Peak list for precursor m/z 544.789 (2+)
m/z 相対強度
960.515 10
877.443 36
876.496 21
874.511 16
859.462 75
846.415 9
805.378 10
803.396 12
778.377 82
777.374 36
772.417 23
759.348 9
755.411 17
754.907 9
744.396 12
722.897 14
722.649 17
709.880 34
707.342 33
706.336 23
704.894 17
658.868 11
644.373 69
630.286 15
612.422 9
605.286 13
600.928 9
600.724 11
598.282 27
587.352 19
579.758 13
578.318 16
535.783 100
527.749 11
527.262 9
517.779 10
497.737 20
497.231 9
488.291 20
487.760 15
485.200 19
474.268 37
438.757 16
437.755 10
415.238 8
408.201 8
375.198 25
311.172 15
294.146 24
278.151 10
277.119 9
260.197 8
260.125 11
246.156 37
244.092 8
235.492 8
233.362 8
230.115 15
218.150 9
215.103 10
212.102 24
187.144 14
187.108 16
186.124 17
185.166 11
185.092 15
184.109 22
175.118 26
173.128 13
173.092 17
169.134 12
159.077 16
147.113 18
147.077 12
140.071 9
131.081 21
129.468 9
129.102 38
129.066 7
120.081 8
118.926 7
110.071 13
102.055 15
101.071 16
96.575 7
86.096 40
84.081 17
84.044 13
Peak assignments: y1 +R (175.118); y2 +A (246.156); y3 +E (375.198); y4 +V (474.268); y5 +L (587.352); y6 +G (644.373); y8 +SQ (859.462); y9 +T (960.515); b2 +QT (230.115); y7-NH3 (755.411); b2-H2O (212.102); b5-NH3 (485.200); b6-NH3 (598.282); a1 (101.071); prec-H2O(2+) (535.783); E-H2O immonium (84.044); L/I immonium (86.096); E immonium (102.055)
Candidate peptides:
- QTSQGLVEAR	0.99
Share of listed intensity explained: 35%; Cleavages seen: 8 of 9; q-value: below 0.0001; Protein's organism: Toxoplasma gondii; Order not shown by the fragments: S3-Q4

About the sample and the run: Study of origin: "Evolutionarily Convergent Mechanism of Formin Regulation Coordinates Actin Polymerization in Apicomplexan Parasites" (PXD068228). Sample: Toxoplasma gondii ME49. The sample: strain: ME49; extract: in-gel tryptic digest. enzyme=trypsin. The instrument was Orbitrap Eclipse.